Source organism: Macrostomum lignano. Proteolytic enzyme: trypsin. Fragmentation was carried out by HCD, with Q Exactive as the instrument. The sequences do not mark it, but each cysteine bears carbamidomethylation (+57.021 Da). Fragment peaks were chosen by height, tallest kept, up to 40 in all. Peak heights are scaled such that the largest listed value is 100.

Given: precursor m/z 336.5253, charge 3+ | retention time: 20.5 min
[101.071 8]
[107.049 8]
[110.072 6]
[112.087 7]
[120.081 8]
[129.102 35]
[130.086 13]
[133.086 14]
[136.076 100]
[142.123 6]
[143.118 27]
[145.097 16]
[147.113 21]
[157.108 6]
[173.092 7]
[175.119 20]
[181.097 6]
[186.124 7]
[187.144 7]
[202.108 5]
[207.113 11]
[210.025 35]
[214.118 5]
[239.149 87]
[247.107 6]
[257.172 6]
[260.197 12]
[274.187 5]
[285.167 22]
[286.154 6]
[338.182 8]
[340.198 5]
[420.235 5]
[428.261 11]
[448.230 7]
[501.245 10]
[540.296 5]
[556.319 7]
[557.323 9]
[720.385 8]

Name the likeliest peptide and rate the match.
  RQYSNVLK (0.98)

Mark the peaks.
101.071 -> immonium Q; 112.087 -> immonium R-NH3; 129.102 -> y1-H2O; 130.086 -> y1-NH3; 136.076 -> immonium Y; 147.113 -> y1; 257.172 -> a2; 260.197 -> y2; 285.167 -> b2; 420.235 -> a3; 448.230 -> b3

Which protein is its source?
Receptor protein-tyrosine kinase (A0A1I8GUD0), residues 1583 to 1590; it is shared, with other genes numbering 3.

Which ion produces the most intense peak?
Peak m/z 136.076 -> immonium Y: the immonium ion of tyrosine.

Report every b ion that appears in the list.
b2 and b3.